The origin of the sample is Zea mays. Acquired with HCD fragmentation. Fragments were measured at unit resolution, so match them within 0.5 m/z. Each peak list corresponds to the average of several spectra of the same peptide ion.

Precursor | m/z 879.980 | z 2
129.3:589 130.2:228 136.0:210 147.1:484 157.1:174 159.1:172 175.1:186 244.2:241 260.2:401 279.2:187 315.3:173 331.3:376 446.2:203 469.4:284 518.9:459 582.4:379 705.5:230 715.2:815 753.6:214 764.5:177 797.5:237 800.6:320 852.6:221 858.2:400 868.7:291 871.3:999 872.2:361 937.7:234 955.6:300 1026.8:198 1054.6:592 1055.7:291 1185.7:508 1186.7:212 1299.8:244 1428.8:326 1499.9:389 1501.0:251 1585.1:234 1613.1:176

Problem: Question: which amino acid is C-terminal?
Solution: Lysine [K].

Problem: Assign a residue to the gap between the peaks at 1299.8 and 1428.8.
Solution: The residue mass of glutamate (E) is 129.0, which matches the gap of 129.0.

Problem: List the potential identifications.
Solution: RAQLLSQASVMNEALK
Confidence in the match: 99%

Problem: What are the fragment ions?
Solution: {"a1": 129.3, "y1": 147.1, "y2": 260.2, "y3": 331.3, "y8^2": 446.2, "b4": 469.4, "b5": 582.4, "y6": 705.5, "b13^2": 715.2, "b7": 797.5, "b8": 868.7, "precursor-H2O^2": 871.3, "b9-H2O": 937.7, "b9": 955.6, "a10": 1026.8, "b10": 1054.6, "b10 iso1": 1055.7, "b11": 1185.7, "b11 iso1": 1186.7, "b12": 1299.8, "b13": 1428.8, "b14": 1499.9, "b14 iso1": 1501.0, "b15": 1613.1}

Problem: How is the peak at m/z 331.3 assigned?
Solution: Assignment for m/z 331.3: y3, i.e. the last 3 residues (ALK), charge 1+.

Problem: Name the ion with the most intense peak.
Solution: The ion precursor-H2O^2 gives the peak at m/z 871.3; it corresponds to the whole peptide after loss of water.

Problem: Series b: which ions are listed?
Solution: b4, b5, b7, b8, b9, b10, b11, b12, b13, b14 and b15.